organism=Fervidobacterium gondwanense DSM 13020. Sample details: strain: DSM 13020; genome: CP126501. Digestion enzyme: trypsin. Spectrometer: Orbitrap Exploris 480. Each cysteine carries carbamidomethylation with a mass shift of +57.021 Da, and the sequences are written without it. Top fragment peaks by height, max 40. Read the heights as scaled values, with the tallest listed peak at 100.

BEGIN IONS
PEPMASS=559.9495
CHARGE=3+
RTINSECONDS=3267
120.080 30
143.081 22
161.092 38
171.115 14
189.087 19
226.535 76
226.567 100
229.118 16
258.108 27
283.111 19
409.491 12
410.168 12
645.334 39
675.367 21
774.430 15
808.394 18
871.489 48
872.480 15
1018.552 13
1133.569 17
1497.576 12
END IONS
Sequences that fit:
#1 STGAEVDFPVDGLDKK - 90%
Modifications: none | Chemical formula: C73H116N18O27 | Error: +0.6 ppm | Backbone bonds with an ion: 6 of 15 | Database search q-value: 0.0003 | Precursor neutral mass: 1676.827 Da | Stretches of unproven order: S1-T2, G3-V6, D11-K16
Peak identities:
imm(F): 120.080
a2: 161.092
b2: 189.087
internal GAE: 258.108
y6: 675.367
y7: 774.430
y8: 871.489
y9: 1018.552
y10: 1133.569